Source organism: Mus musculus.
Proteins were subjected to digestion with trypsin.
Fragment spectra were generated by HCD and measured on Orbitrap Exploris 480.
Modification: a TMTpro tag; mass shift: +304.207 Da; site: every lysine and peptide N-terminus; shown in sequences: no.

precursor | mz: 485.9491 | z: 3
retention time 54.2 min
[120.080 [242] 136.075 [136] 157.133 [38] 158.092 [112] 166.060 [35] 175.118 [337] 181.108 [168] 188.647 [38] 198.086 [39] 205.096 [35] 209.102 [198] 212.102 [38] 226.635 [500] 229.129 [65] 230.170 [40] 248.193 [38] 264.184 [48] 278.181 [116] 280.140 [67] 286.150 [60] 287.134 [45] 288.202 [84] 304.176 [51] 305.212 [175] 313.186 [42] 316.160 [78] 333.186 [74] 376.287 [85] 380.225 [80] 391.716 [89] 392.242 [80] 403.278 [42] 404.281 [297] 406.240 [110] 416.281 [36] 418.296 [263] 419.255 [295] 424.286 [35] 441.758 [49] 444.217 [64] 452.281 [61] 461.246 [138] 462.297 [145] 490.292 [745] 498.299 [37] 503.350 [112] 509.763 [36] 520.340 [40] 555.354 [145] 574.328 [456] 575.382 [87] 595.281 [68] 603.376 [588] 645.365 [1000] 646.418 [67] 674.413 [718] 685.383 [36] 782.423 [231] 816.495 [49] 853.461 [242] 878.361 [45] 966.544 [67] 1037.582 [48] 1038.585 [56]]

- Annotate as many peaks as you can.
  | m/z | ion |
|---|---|
| 158.092 | y1-NH3+ |
| 175.118 | y1+ |
| 181.108 | int. AH-CO |
| 209.102 | int. AH |
| 229.129 | y2-NH3+ |
| 280.140 | int. AHA |
| 287.134 | int. QSA |
| 305.212 | whole tag |
| 313.186 | int. ALQ |
| 316.160 | y3-NH3+ |
| 333.186 | y3+ |
| 391.716 | y7++ |
| 406.240 | b5++ |
| 419.255 | b1+ |
| 441.758 | b6++ |
| 444.217 | y4-NH3+ |
| 461.246 | y4+ |
| 462.297 | a2+ |
| 490.292 | b2+ |
| 498.299 | b7++ |
| 574.328 | y5+ |
| 575.382 | a3+ |
| 603.376 | b3+ |
| 645.365 | y6+ |
| 646.418 | a4+ |
| 674.413 | b4+ |
| 782.423 | y7+ |
| 853.461 | y8+ |
| 966.544 | y9+ |
| 1037.582 | y10+ |
| 1038.585 | y10+ isotope |

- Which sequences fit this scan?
  NALAHALQSAR [confident]

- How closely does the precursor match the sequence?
  The expected m/z is 485.9499, making the error -1.6 ppm.

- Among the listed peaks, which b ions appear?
  b1, b2, b3, b4, b5, b6 and b7.